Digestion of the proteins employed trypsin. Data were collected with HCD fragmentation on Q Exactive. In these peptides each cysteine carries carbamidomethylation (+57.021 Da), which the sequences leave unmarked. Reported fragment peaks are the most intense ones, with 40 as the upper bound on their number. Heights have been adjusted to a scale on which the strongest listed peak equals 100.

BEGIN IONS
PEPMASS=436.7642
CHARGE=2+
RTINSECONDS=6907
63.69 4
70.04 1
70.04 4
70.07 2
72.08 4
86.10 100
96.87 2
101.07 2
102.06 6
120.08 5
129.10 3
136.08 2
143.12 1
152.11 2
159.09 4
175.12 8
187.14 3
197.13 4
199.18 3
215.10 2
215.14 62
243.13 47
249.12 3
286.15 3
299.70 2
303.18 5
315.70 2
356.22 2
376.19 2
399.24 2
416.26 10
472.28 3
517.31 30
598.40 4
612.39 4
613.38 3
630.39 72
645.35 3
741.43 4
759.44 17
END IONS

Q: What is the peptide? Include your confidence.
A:
  LELTLQR, firm, 99%

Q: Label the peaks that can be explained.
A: [(175.12, "y1"), (303.18, "y2"), (416.26, "y3"), (517.31, "y4"), (630.39, "y5"), (315.70, "y5^2"), (759.44, "y6"), (243.13, "b2"), (356.22, "b3"), (286.15, "y2-NH3"), (399.24, "y3-NH3"), (612.39, "y5-H2O"), (741.43, "y6-H2O"), (215.14, "a2"), (86.10, "L/I immonium"), (101.07, "Q immonium"), (102.06, "E immonium")]

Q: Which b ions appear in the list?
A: b2 and b3.

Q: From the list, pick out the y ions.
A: y1, y2, y3, y4, y5 and y6.

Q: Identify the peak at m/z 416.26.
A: It is y3 at m/z 416.26: the last 3 residues (LQR), charge 1+.